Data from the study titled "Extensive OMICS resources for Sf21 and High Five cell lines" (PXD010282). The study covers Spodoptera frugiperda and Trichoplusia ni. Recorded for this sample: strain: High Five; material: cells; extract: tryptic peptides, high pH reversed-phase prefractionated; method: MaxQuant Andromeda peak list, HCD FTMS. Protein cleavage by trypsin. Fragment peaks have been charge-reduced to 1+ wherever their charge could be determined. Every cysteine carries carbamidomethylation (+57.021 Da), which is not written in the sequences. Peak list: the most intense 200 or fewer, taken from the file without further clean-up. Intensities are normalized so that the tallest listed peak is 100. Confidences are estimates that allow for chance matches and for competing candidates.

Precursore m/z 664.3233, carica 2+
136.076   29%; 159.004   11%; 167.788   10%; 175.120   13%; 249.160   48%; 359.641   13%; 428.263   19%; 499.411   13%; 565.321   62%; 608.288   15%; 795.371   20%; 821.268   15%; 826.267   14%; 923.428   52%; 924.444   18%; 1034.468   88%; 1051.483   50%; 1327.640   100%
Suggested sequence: LYQQDDHGPVR [55%]; alternatively IYQQDDHGPVR [45%]
Mass alone cannot separate the I and L versions.
Precursor neutral mass: 1326.632 Da
What each peak is for the leading candidate:
- y1, 175.12
- y4, 428.26
- y5, 565.32
- y7, 795.37
- y8, 923.43
- y9, 1051.48
- y9-NH3, 1034.47
- a2, 249.16
- p, 1327.64
- imm. Y, 136.08